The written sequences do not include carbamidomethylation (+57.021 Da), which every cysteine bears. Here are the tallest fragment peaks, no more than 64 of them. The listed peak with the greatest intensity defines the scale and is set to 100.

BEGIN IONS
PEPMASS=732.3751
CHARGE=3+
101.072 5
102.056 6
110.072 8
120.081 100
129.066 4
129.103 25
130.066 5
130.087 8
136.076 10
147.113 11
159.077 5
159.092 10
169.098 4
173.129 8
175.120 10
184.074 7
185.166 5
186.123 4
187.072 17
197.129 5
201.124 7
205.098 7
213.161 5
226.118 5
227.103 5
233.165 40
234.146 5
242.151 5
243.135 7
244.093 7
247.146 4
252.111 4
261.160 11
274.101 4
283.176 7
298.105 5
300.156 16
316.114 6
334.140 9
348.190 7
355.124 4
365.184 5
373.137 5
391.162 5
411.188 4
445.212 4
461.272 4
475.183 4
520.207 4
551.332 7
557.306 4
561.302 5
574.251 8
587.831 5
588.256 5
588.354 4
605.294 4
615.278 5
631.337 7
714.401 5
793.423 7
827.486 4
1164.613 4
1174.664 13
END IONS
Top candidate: FLSGEETWAPGKVNAFLNSK - 90%
Modified residues: none
Calculated monoisotopic mass: 2194.1059 Da
Bond coverage: 7 of 19
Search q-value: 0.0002
From protein: Large ribosomal subunit protein uL23m (mrp20, Q7SA60)
Protein positions: 172-191
Residues whose order the peaks leave open: F1-L2, G4-A9, P10-V13, N14-F16, L17-N18
Fragment annotation:
120.081  imm(F)
233.165  a2
129.103  y1-H2O
187.072  int(GE)
1174.664  y11
147.113  y1
261.160  b2
159.092  imm(W)
173.129  int(LS-CO)
130.087  y1-NH3
201.124  int(LS)
348.190  b3
283.176  int(PGK)
793.423  y7
102.056  imm(E)
316.114  int(GEE)
587.831  y11++
226.118  int(APG)
159.077  int(GE-CO)
234.146  y2
298.105  int(GEE-H2O)
461.272  y4
186.123  int(GK)
169.098  int(AP)

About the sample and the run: The biological source of the sample is Neurospora crassa. Sample details: strain: FGSC 2489; genotype: wild type; medium: Vogel's salts, pre-grown on 2% sucrose; treatment: cellobiose; dose: 0.5%; time: 2 minute. The peptides come from proteins digested with trypsin. Instrument for these spectra: Q Exactive.